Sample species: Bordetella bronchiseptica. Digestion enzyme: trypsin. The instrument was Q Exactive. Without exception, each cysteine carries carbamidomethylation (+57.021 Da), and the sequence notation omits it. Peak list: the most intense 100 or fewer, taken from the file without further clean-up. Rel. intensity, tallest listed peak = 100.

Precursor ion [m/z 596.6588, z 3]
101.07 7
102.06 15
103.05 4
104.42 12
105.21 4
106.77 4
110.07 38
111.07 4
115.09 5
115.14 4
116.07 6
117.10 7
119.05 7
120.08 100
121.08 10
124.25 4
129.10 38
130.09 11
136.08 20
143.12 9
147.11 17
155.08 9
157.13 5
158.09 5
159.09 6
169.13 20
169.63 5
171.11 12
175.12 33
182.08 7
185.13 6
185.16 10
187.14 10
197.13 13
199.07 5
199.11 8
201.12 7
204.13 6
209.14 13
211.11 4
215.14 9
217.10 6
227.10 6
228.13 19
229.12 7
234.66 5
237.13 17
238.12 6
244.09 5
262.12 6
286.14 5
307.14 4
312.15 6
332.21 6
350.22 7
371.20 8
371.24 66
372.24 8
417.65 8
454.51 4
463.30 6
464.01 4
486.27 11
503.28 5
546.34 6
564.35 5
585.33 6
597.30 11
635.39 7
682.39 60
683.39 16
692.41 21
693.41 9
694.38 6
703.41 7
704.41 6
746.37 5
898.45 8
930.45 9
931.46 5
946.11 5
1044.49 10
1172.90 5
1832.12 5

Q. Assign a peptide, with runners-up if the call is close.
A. HVLLTAGPTSEPVDPVR
Reliability: 0.99
Other contenders: none close

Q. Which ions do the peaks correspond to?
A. y3 371.24; y6 682.39; imm. H 110.07; y1 175.12; b7 692.41; b2 237.13; y6 iso1 683.39; imm. E 102.06; a2 209.14; y4 486.27; y8 898.45; y3 iso1 372.24; b3 350.22; b6 635.39; b3-H2O 332.21; b5-H2O 546.34; b4 463.30; y5 585.33; int(PVD) 312.15; b5 564.35; y1-NH3 158.09; int(PTS) 286.14; imm. H iso1 111.07

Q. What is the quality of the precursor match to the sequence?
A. Calculated m/z 596.6599 implies an error of -1.8 ppm.

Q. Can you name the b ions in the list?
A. b2, b3, b4, b5, b6 and b7.

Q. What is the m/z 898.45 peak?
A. At m/z 898.45 the ion is y8, which denotes the last 8 residues (SEPVDPVR), charge 1+.